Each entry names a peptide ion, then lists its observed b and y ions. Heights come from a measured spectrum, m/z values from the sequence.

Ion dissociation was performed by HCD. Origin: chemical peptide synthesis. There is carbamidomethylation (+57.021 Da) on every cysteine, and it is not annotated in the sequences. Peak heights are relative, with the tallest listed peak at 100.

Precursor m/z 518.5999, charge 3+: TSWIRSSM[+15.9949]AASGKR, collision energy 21
175.12 2 y1
189.09 26 b2
224.14 2 y4++
259.66 2 y5++
295.17 2 y6++
360.24 2 y3
368.69 3 y7++
375.17 4 b3
447.27 11 y4
483.23 6 b8++
488.25 3 b4
518.75 88 b9++
533.77 16 y10++
554.27 5 b10++
589.34 6 y6
590.32 34 y11++
597.78 2 b11++
683.36 100 y12++
726.87 13 y13++
1179.63 1 y11

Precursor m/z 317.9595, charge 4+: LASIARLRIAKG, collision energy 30
185.13 4 b2
204.13 6 y2
275.17 2 y3
333.23 2 y9+++
362.24 16 y10+++
385.24 4 b4
385.92 27 y11+++
388.26 2 y4
441.29 10 b8++
442.79 16 y8++
499.34 28 y9++
542.85 100 y10++
544.36 3 y5
657.44 4 y6

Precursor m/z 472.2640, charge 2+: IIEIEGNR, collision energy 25
175.12 1 y1
227.18 42 b2
346.18 13 y3
356.22 16 b3
359.18 1 y6++
415.72 6 y7++
469.30 2 b4
475.23 20 y4
588.31 27 y5
717.35 100 y6
830.44 11 y7

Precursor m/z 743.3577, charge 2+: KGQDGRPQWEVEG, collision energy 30
186.12 7 b2
205.08 7 y2
304.15 6 y3
314.18 5 b3
429.21 22 b4
434.23 4 b8++
527.26 14 b9++
591.79 100 b10++
619.27 2 y5
641.32 67 b11++
642.33 18 b6
705.84 51 b12++
844.38 6 y7
867.44 11 b8
1053.52 6 b9
1057.51 27 y9
1172.53 10 y10
1182.57 14 b10
1281.63 5 b11
1300.59 6 y11
1357.61 24 y12

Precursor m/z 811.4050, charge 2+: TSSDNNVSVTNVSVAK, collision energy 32
147.11 6 y1
189.09 9 b2
218.15 16 y2
317.22 7 y3
391.15 5 b4
404.25 30 y4
503.32 7 y5
505.19 5 b5
617.36 10 y6
619.23 7 b6
718.30 6 b7
718.41 32 y7
817.48 19 y8
904.51 100 y9
1003.58 24 y10
1117.62 11 y11
1231.66 6 y12
1346.69 3 y13
1433.72 3 y14

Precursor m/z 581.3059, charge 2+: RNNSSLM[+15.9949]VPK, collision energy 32
147.11 11 y1
244.17 100 y2
336.67 4 b6++
343.23 6 y3
410.19 10 b7++
472.23 1 b4
490.27 1 y4
559.26 5 b5
672.34 18 b6
819.38 24 b7
891.46 11 y8
918.45 37 b8

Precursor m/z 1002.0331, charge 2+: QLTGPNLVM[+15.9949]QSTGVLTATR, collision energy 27
175.12 19 y1
242.15 16 b2
276.17 12 y2
343.20 12 b3
347.20 23 y3
400.22 4 b4
448.25 36 y4
561.34 45 y5
611.31 4 b6
660.40 8 y6
717.43 19 y7
724.40 8 b7
802.43 59 y15++
818.47 31 y8
823.47 15 b8
830.94 52 y16++
881.46 81 y17++
905.51 39 y9
938.00 8 y18++
1033.56 41 y10
1180.60 100 y11
1279.67 57 y12
1392.75 20 y13
1442.73 7 b14
1506.79 7 y14
1603.85 15 y15
1660.87 16 y16
1761.92 13 y17

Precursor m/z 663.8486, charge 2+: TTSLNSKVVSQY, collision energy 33
182.08 78 y1
203.10 100 b2
290.13 22 b3
310.14 24 y2
366.70 2 b7++
397.17 27 y3
403.22 10 b4
416.23 5 b8++
465.77 2 b9++
496.24 6 y4
509.28 2 b10++
517.26 12 b5
595.31 7 y5
604.29 12 b6
613.32 2 y11++
723.40 17 y6
732.39 19 b7
810.44 25 y7
831.46 63 b8
924.48 43 y8
930.53 46 b9
1017.56 11 b10
1037.56 12 y9
1124.59 28 y10
1145.62 4 b11

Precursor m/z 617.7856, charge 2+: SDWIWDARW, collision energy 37
203.07 8 b2
205.10 24 y1
361.20 8 y2
389.15 30 b3
432.24 98 y3
547.26 40 y4
733.34 100 y5
846.43 52 y6
1032.51 12 y7

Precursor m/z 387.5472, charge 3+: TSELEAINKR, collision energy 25
175.12 14 y1
189.09 29 b2
209.13 2 y3++
265.67 3 y4++
301.19 12 y5++
303.21 4 y2
318.13 1 b3
365.71 17 y6++
417.26 28 y3
422.26 60 y7++
431.21 1 b4
486.78 65 y8++
530.29 100 y9++
560.26 2 b5
601.38 39 y5
730.42 42 y6
843.50 15 y7

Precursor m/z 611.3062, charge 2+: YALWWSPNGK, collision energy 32
147.11 1 y1
204.13 7 y2
235.11 100 b2
318.18 5 y3
348.19 26 b3
415.23 83 y4
437.71 6 y7++
494.26 2 y8++
502.26 71 y5
534.27 10 b4
688.34 96 y6
720.35 2 b5
874.42 60 y7
987.50 27 y8
1058.54 9 y9